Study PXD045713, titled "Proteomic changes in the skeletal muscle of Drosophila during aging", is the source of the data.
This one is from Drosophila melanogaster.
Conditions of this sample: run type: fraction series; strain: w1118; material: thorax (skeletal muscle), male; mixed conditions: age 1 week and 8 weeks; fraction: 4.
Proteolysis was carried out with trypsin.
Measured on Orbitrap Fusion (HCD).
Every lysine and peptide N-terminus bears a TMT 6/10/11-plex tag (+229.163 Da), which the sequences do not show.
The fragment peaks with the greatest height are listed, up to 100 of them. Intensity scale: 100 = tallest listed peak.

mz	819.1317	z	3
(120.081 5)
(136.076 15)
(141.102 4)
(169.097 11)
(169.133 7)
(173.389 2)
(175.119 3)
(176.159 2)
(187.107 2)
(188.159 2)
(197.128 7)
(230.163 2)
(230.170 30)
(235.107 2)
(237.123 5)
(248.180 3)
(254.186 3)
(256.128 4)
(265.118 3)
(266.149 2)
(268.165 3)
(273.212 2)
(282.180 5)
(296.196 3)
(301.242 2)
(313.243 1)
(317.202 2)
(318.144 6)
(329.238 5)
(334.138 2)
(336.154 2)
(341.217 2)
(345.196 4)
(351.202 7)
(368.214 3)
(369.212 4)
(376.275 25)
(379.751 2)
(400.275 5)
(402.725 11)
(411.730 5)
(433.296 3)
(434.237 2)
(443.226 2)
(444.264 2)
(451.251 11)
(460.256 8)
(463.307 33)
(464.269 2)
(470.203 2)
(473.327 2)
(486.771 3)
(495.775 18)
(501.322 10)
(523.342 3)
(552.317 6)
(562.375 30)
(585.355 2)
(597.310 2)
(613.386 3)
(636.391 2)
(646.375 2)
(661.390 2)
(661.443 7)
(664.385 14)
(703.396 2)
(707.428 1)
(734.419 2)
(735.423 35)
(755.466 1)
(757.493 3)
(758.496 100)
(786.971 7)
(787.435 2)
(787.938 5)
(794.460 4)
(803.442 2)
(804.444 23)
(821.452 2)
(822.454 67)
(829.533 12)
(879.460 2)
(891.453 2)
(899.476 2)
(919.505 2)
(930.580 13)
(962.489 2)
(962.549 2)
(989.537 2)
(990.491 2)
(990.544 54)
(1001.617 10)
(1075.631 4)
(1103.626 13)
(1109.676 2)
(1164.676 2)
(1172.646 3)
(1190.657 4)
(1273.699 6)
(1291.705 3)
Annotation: immonium Y at 136.076 | int. PA-CO at 141.102 | int. PA at 169.097 | int. PV-CO at 169.133 | int. VS at 187.107 | int. PV at 197.128 | whole tag at 230.170 | int. YA at 235.107 | int. TY-CO at 237.123 | int. ASP at 256.128 | int. TY at 265.118 | int. APV at 268.165 | int. PAI at 282.180 | int. PVV at 296.196 | a1+ at 301.242 | int. ATY-H2O at 318.144 | b1+ at 329.238 | int. ATY at 336.154 | int. SPAI at 369.212 | y1+ at 376.275 | y5++ at 379.751 | b2+ at 400.275 | y2+ at 463.307 | a3+ at 473.327 | b3+ at 501.322 | y3+ at 562.375 | a4+ at 636.391 | b4-H2O+ at 646.375 | y4+ at 661.443 | b4+ at 664.385 | a5+ at 707.428 | b5+ at 735.423 | y5+ at 758.496 | a6+ at 794.460 | b6-H2O+ at 804.444 | b6+ at 822.454 | y6+ at 829.533 | b7+ at 919.505 | y7+ at 930.580 | a8+ at 962.549 | b8+ at 990.544 | y8+ at 1001.617 | a9+ at 1075.631 | b9+ at 1103.626 | y9+ at 1164.676 | b10-H2O+ at 1172.646 | b10+ at 1190.657 | b11-H2O+ at 1273.699 | b11+ at 1291.705
Ranked matches:
* VATYASPAISTYATAPVVSK [0.99]
Chemical formula: C107[13C]8H185N23[15N]2O33
Calculated monoisotopic mass: 2454.3776 Da
Mass error: -1.8 ppm
Matched intensity: 78%
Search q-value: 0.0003
From protein: Cuticular protein 76Bd, isoform C (Cpr76Bd, M9PFX4)
Protein positions: 574-593
Observed mass: 2454.373 Da
Order not fixed by the main ion series: none